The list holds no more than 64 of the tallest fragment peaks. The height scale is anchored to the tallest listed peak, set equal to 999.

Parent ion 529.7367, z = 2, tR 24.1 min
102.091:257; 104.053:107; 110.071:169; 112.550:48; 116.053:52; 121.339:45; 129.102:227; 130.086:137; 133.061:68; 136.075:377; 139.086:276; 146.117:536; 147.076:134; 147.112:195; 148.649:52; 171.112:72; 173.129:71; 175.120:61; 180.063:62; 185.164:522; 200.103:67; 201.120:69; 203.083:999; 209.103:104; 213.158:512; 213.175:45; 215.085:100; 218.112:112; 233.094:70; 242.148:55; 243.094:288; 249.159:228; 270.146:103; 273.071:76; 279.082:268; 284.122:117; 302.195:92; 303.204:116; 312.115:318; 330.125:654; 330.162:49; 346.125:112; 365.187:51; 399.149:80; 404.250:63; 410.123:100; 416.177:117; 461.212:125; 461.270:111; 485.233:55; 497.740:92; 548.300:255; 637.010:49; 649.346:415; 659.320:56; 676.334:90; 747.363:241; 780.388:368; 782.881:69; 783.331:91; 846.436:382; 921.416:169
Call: M(+15.99)MMTSGTGVK
How sure: possible, 60%
Could also be: MM(+15.99)MTSGTGVK (possible, 40%)
Too few site-determining ions to place the modification firmly.
From protein: ADP/ATP translocase (DASC09_022960, A0AAV5QJW1) | Location: 238-247 | Precursor neutral mass: 1057.459 Da
Ion assignments, taking the likeliest candidate:
104.053: M immonium
129.102: y1-H2O
130.086: y1-NH3
147.112: y1
215.085: b2-CH4SO
279.082: b2
303.204: y3
346.125: b3-CH4SO
404.250: y4
410.123: b3
461.270: y5
497.740: precursor-CH4SO++
548.300: y6
649.346: y7
780.388: y8

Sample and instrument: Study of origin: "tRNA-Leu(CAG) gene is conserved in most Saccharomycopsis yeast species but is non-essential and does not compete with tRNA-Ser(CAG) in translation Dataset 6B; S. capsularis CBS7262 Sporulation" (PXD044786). The sample is from Saccharomycopsis capsularis. Proteolytic enzyme: trypsin. The measurements used Q Exactive as the mass spectrometer and HCD for fragmentation.